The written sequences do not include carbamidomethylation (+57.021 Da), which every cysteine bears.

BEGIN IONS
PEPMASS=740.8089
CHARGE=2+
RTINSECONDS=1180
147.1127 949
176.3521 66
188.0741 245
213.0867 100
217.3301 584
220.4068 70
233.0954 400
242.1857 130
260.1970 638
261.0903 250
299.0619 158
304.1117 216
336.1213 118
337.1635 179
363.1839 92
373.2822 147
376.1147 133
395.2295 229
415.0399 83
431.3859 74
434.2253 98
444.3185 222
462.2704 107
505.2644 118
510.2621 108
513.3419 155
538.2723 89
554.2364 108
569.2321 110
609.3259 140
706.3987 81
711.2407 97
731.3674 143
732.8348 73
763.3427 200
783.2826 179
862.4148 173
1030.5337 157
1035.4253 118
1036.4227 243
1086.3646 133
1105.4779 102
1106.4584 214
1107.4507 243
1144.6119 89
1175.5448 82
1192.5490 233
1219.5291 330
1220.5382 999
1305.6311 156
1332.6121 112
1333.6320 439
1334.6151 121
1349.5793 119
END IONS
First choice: MEDGGEVEEAASEK (high, 99%)
Mods: none | Calculated monoisotopic mass: 1479.6035 Da | Precursor error: -0.2 ppm | Matched intensity: 32% | Bond coverage: 9 of 13 | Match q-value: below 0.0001 | Taxon: Bos taurus
Interpreted peaks: 147.1127: y_1, 363.1839: y_3, 434.2253: y_4, 505.2644: y_5, 763.3427: y_7, 862.4148: y_8, 1220.5382: y_12, 1349.5793: y_13, 261.0903: b_2, 376.1147: b_3, 233.0954: a_2

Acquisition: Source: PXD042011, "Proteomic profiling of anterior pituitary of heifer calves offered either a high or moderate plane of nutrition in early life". Origin (species): Bos taurus. Experimental condition: material: anterior pituitary; time: 21 weeks of age. The protein sample was treated with trypsin for digestion. Which instrument and fragmentation? Q Exactive HF and HCD.